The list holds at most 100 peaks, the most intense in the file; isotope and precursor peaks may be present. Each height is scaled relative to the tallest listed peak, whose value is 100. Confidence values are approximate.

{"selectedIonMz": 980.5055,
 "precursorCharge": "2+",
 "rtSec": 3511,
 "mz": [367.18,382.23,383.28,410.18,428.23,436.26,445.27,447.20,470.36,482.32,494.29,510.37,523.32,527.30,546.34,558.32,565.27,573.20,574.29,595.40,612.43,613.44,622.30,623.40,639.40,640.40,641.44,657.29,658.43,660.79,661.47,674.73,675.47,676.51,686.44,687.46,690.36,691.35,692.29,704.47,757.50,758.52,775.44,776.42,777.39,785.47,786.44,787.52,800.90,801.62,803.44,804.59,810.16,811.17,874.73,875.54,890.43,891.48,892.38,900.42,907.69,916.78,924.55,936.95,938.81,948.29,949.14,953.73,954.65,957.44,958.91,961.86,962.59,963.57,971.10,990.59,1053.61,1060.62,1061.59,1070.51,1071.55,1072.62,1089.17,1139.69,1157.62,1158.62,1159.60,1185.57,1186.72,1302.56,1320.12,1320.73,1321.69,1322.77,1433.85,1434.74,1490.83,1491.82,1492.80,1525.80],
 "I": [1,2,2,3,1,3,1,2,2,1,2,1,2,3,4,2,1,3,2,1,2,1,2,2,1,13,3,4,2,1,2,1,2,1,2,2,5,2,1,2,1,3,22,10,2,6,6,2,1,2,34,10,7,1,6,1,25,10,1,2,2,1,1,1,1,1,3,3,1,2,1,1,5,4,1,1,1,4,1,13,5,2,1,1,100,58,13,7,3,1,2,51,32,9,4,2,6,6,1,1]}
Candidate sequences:
#1 IVEQGIYPAVDPLESSSR	firm
Modifications: none
Chemical formula: C86H138N22O30
Calculated mass: 1958.9949 Da
Precursor error: +0.8 ppm
Share of listed intensity explained: 75%
Order not shown by the fragments: I1-E3, A9-V10, P12-E14, S15-R18
Fragment ions: {"436.26": "y4", "527.30": "b5", "622.30": "b6-H2O", "640.40": "b6", "641.44": "b6 iso1", "775.44": "y7", "776.42": "y7 iso1", "785.47": "b7-H2O", "786.44": "b7-NH3", "787.52": "b7-NH3 iso1", "803.44": "b7", "804.59": "b7 iso1", "810.16": "y15++", "890.43": "y8", "891.48": "y8 iso1", "1060.62": "y10", "1061.59": "y10 iso1", "1070.51": "b10", "1071.55": "b10 iso1", "1157.62": "y11", "1158.62": "y11 iso1", "1185.57": "b11", "1186.72": "b11 iso1", "1320.73": "y12", "1321.69": "y12 iso1", "1433.85": "y13", "1434.74": "y13 iso1", "1490.83": "y14", "1491.82": "y14 iso1"}

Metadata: Conditions of this sample: medium: YCFA medium. Proteins were cut into peptides with trypsin. Fragmentation was done with CID. The fragment scans are low resolution (about ±0.5 m/z).